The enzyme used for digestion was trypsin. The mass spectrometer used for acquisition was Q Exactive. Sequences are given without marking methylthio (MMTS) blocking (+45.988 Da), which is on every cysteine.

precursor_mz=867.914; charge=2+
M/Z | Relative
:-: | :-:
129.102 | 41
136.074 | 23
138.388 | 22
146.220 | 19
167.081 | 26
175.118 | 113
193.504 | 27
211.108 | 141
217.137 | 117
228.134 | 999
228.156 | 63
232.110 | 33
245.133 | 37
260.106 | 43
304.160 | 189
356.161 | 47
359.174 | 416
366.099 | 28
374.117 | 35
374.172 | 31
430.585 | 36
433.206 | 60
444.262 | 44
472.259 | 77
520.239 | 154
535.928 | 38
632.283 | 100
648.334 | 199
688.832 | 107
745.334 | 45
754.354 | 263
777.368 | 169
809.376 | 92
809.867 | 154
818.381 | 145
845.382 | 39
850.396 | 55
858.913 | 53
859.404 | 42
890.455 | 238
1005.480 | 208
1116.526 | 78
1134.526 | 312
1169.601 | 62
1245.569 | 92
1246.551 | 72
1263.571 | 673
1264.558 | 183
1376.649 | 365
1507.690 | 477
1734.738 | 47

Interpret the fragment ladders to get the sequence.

Neutral mass 1733.813 Da (precursor m/z 867.914, 2+).

y ladder (C-terminus first), start = water + proton (19.018):
y1 175.118: +156.100 = R
y2 304.160: +129.042 = E
y3 433.206: +129.046 = E
y4 520.239: +87.033 = S
y5 648.334: +128.095 = K
y6 777.368: +129.034 = E
y7 890.455: +113.087 = L/I
y8 1005.480: +115.025 = D
y9 1134.526: +129.046 = E
y10 1263.571: +129.045 = E
y11 1376.649: +113.078 = L/I
y12 1507.690: +131.041 = M
From the final y ion to the whole peptide (MH+): 227.13 = a mass that would fit A + R, or L/I + N, or Q + V

The b-ion series, read from the N-terminus, with a start of 1.007 (one proton):
b2 228.134: +227.127 = a mass that would fit A + R, or L/I + N, or Q + V
b3 359.174: +131.040 = M
b4 472.259: +113.085 = L/I
b 845.382: +373.123 = a gap of unknown composition

These singly charged ions give only part of the sequence: (227.127 Da)MLEEDLEKSEER. Any L could be I.

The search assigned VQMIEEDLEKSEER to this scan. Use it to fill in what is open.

Gap 227.127 -> VQ (227.127)
Peptide mass: 1733.814 Da (calculated).

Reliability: confident
Peak labels: [(175.118, "y1"), (304.160, "y2"), (433.206, "y3"), (520.239, "y4"), (648.334, "y5"), (777.368, "y6"), (890.455, "y7"), (1005.480, "y8"), (1134.526, "y9"), (1263.571, "y10"), (632.283, "y10²⁺"), (1376.649, "y11"), (688.832, "y11²⁺"), (1507.690, "y12"), (754.354, "y12²⁺"), (818.381, "y13²⁺"), (228.134, "b2"), (359.174, "b3"), (472.259, "b4"), (845.382, "b7"), (1116.526, "y9-H2O"), (1245.569, "y10-H2O"), (1246.551, "y10-NH3"), (745.334, "y12-H2O²⁺"), (809.376, "y13-H2O²⁺"), (809.867, "y13-NH3²⁺"), (211.108, "b2-NH3"), (444.262, "a4"), (858.913, "p-H2O²⁺"), (859.404, "p-NH3²⁺"), (217.137, "internal MI-CO"), (232.110, "internal QM-CO"), (245.133, "internal MI"), (260.106, "internal QM"), (356.161, "internal MIE-H2O"), (374.117, "internal EED"), (374.172, "internal MIE")]